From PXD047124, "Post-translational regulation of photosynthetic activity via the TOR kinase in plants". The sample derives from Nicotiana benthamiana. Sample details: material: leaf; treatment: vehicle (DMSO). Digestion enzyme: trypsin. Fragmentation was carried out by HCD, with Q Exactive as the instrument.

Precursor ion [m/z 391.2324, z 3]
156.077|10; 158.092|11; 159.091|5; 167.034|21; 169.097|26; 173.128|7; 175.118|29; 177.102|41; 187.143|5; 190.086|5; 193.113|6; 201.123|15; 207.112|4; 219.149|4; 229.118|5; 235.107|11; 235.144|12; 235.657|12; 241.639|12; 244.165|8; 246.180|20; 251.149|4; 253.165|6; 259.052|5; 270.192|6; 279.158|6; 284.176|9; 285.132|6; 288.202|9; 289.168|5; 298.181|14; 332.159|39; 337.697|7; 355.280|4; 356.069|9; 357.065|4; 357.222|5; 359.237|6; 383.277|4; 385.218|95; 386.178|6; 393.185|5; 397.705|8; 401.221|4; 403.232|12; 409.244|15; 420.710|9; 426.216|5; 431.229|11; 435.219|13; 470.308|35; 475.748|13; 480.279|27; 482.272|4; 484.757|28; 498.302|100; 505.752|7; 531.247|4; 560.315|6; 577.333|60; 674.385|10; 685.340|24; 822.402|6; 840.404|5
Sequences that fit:
#1 DLRIPPAYVK | 99%
Molecular formula: C55H90N14O14 | Calculated mass: 1170.6761 Da | Error: -0.6 ppm | Matched intensity: 56% | Bonds covered: 7 of 9 | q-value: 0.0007 | Observed mass: 1170.675 Da | Specificity: one end was not made by the enzyme | Order not fixed by the main ion series: D1-L2, V9-K10
Annotated peaks:
156.077|10 "unassigned"; 158.092|11 "unassigned"; 159.091|5 "unassigned"; 167.034|21 "unassigned"; 169.097|26 "internal PA"; 173.128|7 "unassigned"; 175.118|29 "unassigned"; 177.102|41 "unassigned"; 187.143|5 "unassigned"; 190.086|5 "unassigned"; 193.113|6 "b3(2+)"; 201.123|15 "a2"; 207.112|4 "internal AY-CO"; 219.149|4 "unassigned"; 229.118|5 "b2"; 235.107|11 "internal AY"; 235.144|12 "unassigned"; 235.657|12 "unassigned"; 241.639|12 "unassigned"; 244.165|8 "unassigned"; 246.180|20 "y2"; 251.149|4 "unassigned"; 253.165|6 "unassigned"; 259.052|5 "unassigned"; 270.192|6 "internal LR"; 279.158|6 "unassigned"; 284.176|9 "unassigned"; 285.132|6 "unassigned"; 288.202|9 "unassigned"; 289.168|5 "y5(2+)"; 298.181|14 "b5(2+)"; 332.159|39 "internal PAY"; 337.697|7 "y6(2+)"; 355.280|4 "unassigned"; 356.069|9 "unassigned"; 357.065|4 "unassigned"; 357.222|5 "a3"; 359.237|6 "unassigned"; 383.277|4 "internal LRI"; 385.218|95 "b3"; 386.178|6 "unassigned"; 393.185|5 "unassigned"; 397.705|8 "unassigned"; 401.221|4 "unassigned"; 403.232|12 "unassigned"; 409.244|15 "y3"; 420.710|9 "unassigned"; 426.216|5 "unassigned"; 431.229|11 "internal PAYV"; 435.219|13 "unassigned"; 470.308|35 "a4"; 475.748|13 "unassigned"; 480.279|27 "y4"; 482.272|4 "unassigned"; 484.757|28 "unassigned"; 498.302|100 "b4"; 505.752|7 "unassigned"; 531.247|4 "unassigned"; 560.315|6 "unassigned"; 577.333|60 "y5"; 674.385|10 "y6"; 685.340|24 "unassigned"; 822.402|6 "unassigned"; 840.404|5 "unassigned"